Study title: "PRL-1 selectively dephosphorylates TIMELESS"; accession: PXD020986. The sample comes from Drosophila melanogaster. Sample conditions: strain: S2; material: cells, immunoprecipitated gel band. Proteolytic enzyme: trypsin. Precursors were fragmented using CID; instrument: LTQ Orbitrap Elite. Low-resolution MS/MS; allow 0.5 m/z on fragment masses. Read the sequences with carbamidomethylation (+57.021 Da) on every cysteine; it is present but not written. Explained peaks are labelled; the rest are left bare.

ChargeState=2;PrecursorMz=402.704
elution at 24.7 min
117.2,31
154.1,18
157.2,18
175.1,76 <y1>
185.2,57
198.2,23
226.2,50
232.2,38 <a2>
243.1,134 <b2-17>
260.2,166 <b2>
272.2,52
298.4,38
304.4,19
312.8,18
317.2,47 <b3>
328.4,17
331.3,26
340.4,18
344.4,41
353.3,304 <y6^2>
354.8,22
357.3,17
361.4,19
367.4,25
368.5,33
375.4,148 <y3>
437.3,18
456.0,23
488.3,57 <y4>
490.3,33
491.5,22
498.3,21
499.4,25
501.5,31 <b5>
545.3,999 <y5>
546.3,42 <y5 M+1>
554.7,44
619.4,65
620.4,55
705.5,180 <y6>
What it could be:
- VCGLAER, 0.99
Monoisotopic mass: 803.3960 Da
Measured neutral mass: 803.393 Da
Order not shown by the fragments: none